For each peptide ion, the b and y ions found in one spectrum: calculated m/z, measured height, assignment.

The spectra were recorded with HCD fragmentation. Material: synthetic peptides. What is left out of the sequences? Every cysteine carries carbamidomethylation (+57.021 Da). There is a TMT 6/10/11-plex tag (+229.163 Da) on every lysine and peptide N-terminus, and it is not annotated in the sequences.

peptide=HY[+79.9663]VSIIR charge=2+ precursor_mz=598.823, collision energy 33
175.119	100	y1
288.203	22	y2
367.229	12	b1
398.683	12	b4²⁺
401.287	9	y3
455.225	10	b5²⁺
610.259	9	b2
709.327	11	b3
796.359	12	b4
830.417	16	y6
909.443	26	b5
1022.527	32	b6

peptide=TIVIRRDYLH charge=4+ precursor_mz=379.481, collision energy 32
156.077	64	y1
269.161	5	y2
323.557	5	b6³⁺
331.218	32	b1
357.873	1	y8³⁺
361.899	100	b7³⁺
416.254	17	b8³⁺
432.224	2	y3
444.302	40	b2
453.949	7	b9³⁺
486.772	2	y7²⁺
536.307	6	y8²⁺
542.345	2	b7²⁺
543.370	8	b3
592.849	8	y9²⁺
623.877	3	b8²⁺

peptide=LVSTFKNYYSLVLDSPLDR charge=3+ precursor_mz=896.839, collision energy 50
175.119	100	y1
290.146	9	y2
343.254	81	b1
403.230	2	y3
442.323	32	b2
500.283	17	y4
529.355	20	b3
567.868	7	b6²⁺
587.315	61	y5
624.889	12	b7²⁺
630.402	15	b4
702.342	3	y6
706.421	6	b8²⁺
777.471	7	b5
787.953	3	b9²⁺
815.426	3	y7
831.469	4	b10²⁺
914.494	2	y8
1114.610	2	y10

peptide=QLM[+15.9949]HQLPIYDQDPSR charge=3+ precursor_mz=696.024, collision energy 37
175.119	13	y1
262.151	1	y2
358.229	13	b1
359.204	100	y3
378.207	22	b4²⁺
442.237	48	b5²⁺
471.313	22	b2
474.231	2	y4
498.779	6	b6²⁺
545.762	2	y9²⁺
602.289	23	y5
618.348	34	b3
717.316	7	y6
755.407	23	b4
880.380	22	y7
883.466	5	b5
993.464	8	y8
996.550	3	b6
1090.516	57	y9
1203.600	8	y10

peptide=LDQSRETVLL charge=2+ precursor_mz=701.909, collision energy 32
132.102	3	y1
245.186	16	y2
343.254	24	b1
344.254	2	y3
415.240	14	b5²⁺
458.281	59	b2
479.761	12	b6²⁺
530.285	20	b7²⁺
530.785	4	y9²⁺
579.819	53	b8²⁺
586.340	9	b3
636.361	100	b9²⁺
673.372	10	b4
730.446	2	y6
817.478	5	y7
945.536	31	y8
1060.563	14	y9
1158.632	6	b8

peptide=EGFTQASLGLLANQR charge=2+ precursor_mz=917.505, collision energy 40
175.119	95	y1
303.178	24	y2
359.213	100	b1
416.234	76	b2
417.220	23	y3
488.258	31	y4
563.303	78	b3
601.342	22	y5
636.357	24	y12²⁺
664.350	54	b4
714.426	9	y6
771.447	35	y7
792.409	78	b5
863.446	55	b6
884.531	21	y8
950.478	61	b7
971.563	35	y9
1042.600	36	y10
1063.562	17	b8
1120.584	73	b9
1170.659	19	y11
1233.668	19	b10
1271.707	23	y12
1346.752	6	b11
1417.789	2	b12
1418.775	8	y13
1475.797	27	y14
1659.890	8	b14

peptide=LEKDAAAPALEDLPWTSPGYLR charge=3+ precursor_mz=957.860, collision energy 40
175.119	20	y1
288.203	3	y2
343.254	9	b1
397.214	2	y7²⁺
415.281	2	b3²⁺
451.266	2	y3
472.297	18	b2
472.794	96	b4²⁺
508.313	48	b5²⁺
538.780	1	y9²⁺
543.832	79	b6²⁺
579.350	86	b7²⁺
605.341	30	y5
627.877	20	b8²⁺
663.395	47	b9²⁺
692.373	21	y6
719.937	11	b10²⁺
784.458	9	b11²⁺
793.420	30	y7
829.555	5	b3
841.972	43	b12²⁺
898.514	2	b13²⁺
944.582	32	b4
979.500	23	y8
1015.619	21	b5
1076.552	100	y9
1086.656	38	b6
1157.693	31	b7
1189.636	48	y10
1254.746	1	b8
1304.663	12	y11
1325.783	3	b9
1433.706	7	y12
1438.867	1	b10
1546.790	4	y13
1617.827	3	y14
1682.937	4	b12
1714.880	7	y15
1785.917	1	y16

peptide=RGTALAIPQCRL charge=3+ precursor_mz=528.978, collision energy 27
132.102	2	y1
288.203	1	y2
308.192	2	b4²⁺
337.176	45	y5²⁺
364.734	6	b5²⁺
393.718	4	y6²⁺
400.253	31	b6²⁺
443.293	6	b2
448.234	2	y3
456.795	100	b7²⁺
569.351	5	b9²⁺
576.292	4	y4
649.366	2	b10²⁺
673.345	68	y5
727.417	2	b11²⁺
786.429	3	y6
799.499	14	b6
857.466	3	y7
912.583	11	b7

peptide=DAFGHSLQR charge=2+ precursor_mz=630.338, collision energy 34
175.119	100	y1
303.178	12	y2
345.197	94	b1
379.195	32	b5²⁺
416.234	36	b2
422.711	75	b6²⁺
458.243	3	y8²⁺
479.253	17	b7²⁺
503.294	19	y4
543.282	43	b8²⁺
563.303	30	b3
620.324	49	b4
640.353	16	y5
697.374	35	y6
757.383	37	b5
844.415	55	b6
915.480	89	y8
957.499	19	b7
1085.558	33	b8

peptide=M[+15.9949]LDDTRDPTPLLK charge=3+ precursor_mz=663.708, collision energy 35
350.252	6	y4²⁺
376.276	16	y1
377.206	2	b1
489.360	10	y2
546.763	10	b7²⁺
584.866	5	y8²⁺
602.444	3	y3
605.317	3	b3
635.390	100	y9²⁺
692.904	10	y10²⁺
699.497	25	y4
720.344	14	b4
750.417	3	y11²⁺
800.544	2	y5
806.959	6	y12²⁺
897.597	25	y6
1012.624	3	y7